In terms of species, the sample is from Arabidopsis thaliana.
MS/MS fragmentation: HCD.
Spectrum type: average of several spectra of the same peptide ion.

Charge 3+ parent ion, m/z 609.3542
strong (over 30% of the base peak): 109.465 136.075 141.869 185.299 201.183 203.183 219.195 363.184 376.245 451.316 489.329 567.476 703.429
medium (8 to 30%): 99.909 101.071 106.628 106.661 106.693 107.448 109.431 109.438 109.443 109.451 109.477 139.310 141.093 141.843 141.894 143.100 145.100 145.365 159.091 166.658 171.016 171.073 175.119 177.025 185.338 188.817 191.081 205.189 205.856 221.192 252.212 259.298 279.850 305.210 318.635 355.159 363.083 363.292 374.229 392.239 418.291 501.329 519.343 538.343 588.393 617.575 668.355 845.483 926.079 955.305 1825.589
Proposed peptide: (+304.21)-AIVDAALDQSSK(+304.21)
Estimated confidence: high, 99%
Modifications: an iTRAQ 8-plex tag on the N-terminus and an iTRAQ 8-plex tag on K12 | Elemental formula: C65[13C]14H136N20[15N]2O26 | Taxon: Arabidopsis thaliana
Marked peaks: 101.071 is imm Q; 305.210 is tag ion; 376.245 is b(1); 451.316 is y(1); 489.329 is b(2); 538.343 is y(2); 588.393 is b(3); 703.429 is b(4); 845.483 is b(6)